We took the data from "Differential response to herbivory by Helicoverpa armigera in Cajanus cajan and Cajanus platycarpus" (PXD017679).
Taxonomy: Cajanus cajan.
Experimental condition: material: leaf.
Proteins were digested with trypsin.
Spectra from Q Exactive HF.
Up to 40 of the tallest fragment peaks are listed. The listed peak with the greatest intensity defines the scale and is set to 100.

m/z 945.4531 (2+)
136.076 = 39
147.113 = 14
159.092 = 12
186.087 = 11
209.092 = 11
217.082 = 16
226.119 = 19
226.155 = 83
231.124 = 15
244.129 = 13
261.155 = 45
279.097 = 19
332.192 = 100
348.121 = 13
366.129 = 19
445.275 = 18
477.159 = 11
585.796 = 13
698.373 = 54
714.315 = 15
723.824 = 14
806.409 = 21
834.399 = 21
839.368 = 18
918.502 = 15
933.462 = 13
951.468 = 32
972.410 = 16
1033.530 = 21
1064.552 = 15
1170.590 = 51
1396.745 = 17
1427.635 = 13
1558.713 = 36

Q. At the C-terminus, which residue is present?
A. Residue: lysine (K).

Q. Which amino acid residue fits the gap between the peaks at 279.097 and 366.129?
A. A difference of 87.032 is observed; it matches serine (S), residue mass 87.032.

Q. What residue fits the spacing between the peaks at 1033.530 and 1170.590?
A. The gap equals 137.060 and corresponds to histidine (H), which has a residue mass of 137.059.

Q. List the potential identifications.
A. YDSEPKHDWSSLIANK (high)

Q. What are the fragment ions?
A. 136.076 [imm. Y] | 147.113 [y1] | 159.092 [imm. W] | 186.087 [int(AN)] | 217.082 [int(SE)] | 226.155 [int(PK)] | 244.129 [y2-NH3] | 261.155 [y2] | 279.097 [b2] | 332.192 [y3] | 348.121 [b3-H2O] | 366.129 [b3] | 445.275 [y4] | 477.159 [b4-H2O] | 585.796 [y10(2+)] | 698.373 [y12(2+)] | 714.315 [b12-H2O(2+)] | 806.409 [y14(2+)] | 839.368 [b7-H2O] | 918.502 [y8] | 972.410 [b8] | 1033.530 [y9] | 1170.590 [y10] | 1558.713 [b13]

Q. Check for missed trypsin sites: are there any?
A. Uncut after K6; total 1.

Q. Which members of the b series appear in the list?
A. b2, b3, b8 and b13.

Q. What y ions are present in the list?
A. y1, y2, y3, y4, y8, y9, y10, y12 and y14.

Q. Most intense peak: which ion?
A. m/z 332.192 is y3: the last 3 residues (ANK), charge 1+.